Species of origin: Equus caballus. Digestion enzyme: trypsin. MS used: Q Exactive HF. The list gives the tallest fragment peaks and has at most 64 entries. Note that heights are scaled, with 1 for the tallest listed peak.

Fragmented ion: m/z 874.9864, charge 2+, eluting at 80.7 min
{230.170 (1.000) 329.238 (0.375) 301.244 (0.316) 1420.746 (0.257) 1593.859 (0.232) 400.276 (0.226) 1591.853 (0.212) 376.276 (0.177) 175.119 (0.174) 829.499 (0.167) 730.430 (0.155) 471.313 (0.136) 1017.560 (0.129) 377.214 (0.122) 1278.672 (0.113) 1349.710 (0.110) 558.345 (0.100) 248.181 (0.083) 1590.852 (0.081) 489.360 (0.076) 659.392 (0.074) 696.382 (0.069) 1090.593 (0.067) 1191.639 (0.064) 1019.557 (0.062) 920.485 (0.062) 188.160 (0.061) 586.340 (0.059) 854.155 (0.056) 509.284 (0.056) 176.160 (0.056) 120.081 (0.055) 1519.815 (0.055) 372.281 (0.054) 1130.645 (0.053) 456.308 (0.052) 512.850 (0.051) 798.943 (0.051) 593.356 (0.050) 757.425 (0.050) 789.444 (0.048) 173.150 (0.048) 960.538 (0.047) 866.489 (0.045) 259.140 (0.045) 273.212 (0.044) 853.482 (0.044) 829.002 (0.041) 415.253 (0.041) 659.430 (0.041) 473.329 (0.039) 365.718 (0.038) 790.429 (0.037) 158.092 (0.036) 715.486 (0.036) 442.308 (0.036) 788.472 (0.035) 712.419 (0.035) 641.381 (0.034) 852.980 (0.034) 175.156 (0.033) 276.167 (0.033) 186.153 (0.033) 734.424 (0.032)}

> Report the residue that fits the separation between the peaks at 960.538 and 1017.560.
That is a gap of 57.022, so it matches glycine (G) (residue mass 57.021).

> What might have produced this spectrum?
(tmt)-VAASTAVMGLIETTR
How sure: 99%
Also possible: none

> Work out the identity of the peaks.
158.092: y1-NH3, 175.119: y1, 230.170: whole tag, 259.140: y2-NH3, 276.167: y2, 301.244: a1, 329.238: b1, 372.281: a2, 377.214: y3, 400.276: b2, 471.313: b3, 558.345: b4, 641.381: b5-H2O, 659.392: b5, 712.419: b6-H2O, 730.430: b6, 789.444: y7, 829.499: b7, 920.485: y8, 960.538: b8, 1017.560: b9, 1019.557: y9, 1090.593: y10, 1130.645: b10, 1191.639: y11, 1278.672: y12, 1349.710: y13, 1420.746: y14

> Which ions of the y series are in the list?
y1, y2, y3, y7, y8, y9, y10, y11, y12, y13 and y14.